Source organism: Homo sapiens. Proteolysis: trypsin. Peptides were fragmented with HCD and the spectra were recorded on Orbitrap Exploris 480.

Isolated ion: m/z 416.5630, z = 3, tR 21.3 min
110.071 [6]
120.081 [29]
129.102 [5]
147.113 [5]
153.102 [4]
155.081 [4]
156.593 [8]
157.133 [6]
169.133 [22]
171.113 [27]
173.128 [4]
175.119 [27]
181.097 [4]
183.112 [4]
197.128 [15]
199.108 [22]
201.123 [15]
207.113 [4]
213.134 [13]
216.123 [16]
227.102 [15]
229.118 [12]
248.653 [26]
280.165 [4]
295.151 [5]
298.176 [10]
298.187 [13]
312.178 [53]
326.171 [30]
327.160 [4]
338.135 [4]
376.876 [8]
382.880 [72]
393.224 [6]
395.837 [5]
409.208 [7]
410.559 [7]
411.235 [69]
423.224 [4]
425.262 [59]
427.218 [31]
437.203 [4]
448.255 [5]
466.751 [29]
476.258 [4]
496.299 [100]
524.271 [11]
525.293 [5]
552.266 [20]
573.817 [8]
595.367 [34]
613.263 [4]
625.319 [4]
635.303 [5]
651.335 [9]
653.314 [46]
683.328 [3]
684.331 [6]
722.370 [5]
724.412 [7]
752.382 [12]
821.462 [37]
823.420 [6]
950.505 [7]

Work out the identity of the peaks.
175.119	y1
312.178	y2
156.593	y2++
425.262	y3
213.134	y3++
496.299	y4
248.653	y4++
595.367	y5
298.187	y5++
724.412	y6
821.462	y7
411.235	y7++
950.505	y8
525.293	y9++
573.817	y10++
382.880	y10+++
199.108	b2
298.176	b3
427.218	b4
524.271	b5
653.314	b6
752.382	b7
823.420	b8
295.151	y2-NH3
466.751	y8-H2O++
181.097	b2-H2O
280.165	b3-H2O
409.208	b4-H2O
635.303	b6-H2O
171.113	a2
625.319	a6
410.559	prec-H2O+++
169.133	internal PV-CO
197.128	internal PV
201.123	internal VE-CO
227.102	internal EP
229.118	internal VE
326.171	internal PVE
423.224	internal PVEP
552.266	internal PVEPE
651.335	internal PVEPEV
110.071	H immonium

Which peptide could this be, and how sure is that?
TPVEPEVAIHR (99%)